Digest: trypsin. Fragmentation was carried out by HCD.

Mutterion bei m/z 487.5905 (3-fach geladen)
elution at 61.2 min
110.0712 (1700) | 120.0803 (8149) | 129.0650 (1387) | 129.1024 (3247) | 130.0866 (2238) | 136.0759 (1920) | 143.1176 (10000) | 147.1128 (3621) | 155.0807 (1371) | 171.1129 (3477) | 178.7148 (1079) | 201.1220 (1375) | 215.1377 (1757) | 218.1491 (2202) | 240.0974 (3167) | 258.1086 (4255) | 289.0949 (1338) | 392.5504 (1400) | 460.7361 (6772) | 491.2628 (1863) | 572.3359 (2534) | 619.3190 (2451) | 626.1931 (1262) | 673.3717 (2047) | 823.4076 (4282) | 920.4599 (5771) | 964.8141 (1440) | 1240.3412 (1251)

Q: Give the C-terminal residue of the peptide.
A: It is lysine (K).

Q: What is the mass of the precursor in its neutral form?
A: Taking the proton mass 1.00728 off the m/z and then multiplying by 3 gives 1459.750 Da.

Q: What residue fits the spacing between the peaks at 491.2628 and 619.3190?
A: Here the gap is 128.0562, a match for glutamine (Q) with its residue mass of 128.0586.

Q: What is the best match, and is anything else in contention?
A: GLEQIPGFQC(+57.02)LAK
Match probability: 99%
Lower-ranked matches: nothing close

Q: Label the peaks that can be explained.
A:
ion	m/z
a2	143.1176
Imm-F	120.0803
y8++	460.7361
y8	920.4599
y7	823.4076
int(EQ)	258.1086
y1	147.1128
b2	171.1129
y1-H2O	129.1024
int(EQ-H2O)	240.0974
y5	619.3190
y1-NH3	130.0866
y2	218.1491
y4	491.2628
y2-NH3	201.1220
int(PG)	155.0807
int(QC(+57.02))	289.0949

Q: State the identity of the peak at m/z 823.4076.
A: The identity of the m/z 823.4076 peak is y7: the last 7 residues (GFQCLAK), charge 1+.

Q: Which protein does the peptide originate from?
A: Serine hydrolase RBBP9 (Rbbp9, O88851, Mus musculus), residues 30 to 42.